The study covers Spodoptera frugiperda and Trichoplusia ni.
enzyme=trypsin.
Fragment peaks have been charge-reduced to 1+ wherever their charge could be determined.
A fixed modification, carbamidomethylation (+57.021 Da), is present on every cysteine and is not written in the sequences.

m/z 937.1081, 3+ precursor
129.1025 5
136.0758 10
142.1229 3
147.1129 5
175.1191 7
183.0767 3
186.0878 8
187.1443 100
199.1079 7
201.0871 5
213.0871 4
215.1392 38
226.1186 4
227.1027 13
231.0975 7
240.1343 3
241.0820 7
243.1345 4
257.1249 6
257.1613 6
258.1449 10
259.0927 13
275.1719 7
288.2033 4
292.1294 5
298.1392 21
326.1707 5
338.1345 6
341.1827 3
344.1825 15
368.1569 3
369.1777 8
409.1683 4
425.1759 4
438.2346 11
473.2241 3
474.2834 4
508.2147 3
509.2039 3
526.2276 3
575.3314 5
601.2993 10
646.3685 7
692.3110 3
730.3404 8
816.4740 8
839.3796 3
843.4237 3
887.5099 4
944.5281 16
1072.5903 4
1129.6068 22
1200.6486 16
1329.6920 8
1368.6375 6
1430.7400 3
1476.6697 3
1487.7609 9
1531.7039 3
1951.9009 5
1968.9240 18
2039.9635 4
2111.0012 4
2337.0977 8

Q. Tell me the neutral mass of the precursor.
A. M = (m/z − 1.00728) × 3 = 2808.302 Da.

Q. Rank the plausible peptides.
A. TIEEPEAAPQTNHNFWTIEYYQK (prob. 0.99)

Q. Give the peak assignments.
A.
129.1025 y1-18
136.0758 imm Y
147.1129 y1
183.0767 int. EA-18
187.1443 a2
199.1079 int. EP-28
201.0871 int. EA
215.1392 b2
226.1186 int. PQ
227.1027 int. EP
231.0975 int. EE-28
240.1343 int. AAP
241.0820 int. EE-18
243.1345 int. IE
257.1613 y2-18
258.1449 y2-17
259.0927 int. EE
275.1719 y2
292.1294 int. YQ
298.1392 int. PEA
326.1707 b3-18
344.1825 b3
369.1777 int. PEAA
438.2346 y3
473.2241 b4
601.2993 y4
692.3110 int. PQTNHN
730.3404 y5
843.4237 y6
1951.9009 y15-17
1968.9240 y15
2039.9635 y16
2111.0012 y17
2337.0977 y19

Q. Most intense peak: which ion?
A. It is a2 at m/z 187.1443: the first 2 residues (TI), charge 1+, minus CO.

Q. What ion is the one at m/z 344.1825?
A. m/z 344.1825 corresponds to b3, i.e. the first 3 residues (TIE), charge 1+.

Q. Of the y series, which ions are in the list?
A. y1, y2, y3, y4, y5, y6, y15, y16, y17 and y19.

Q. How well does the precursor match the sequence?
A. By calculation the m/z is 937.1083, which means an error of -0.2 ppm.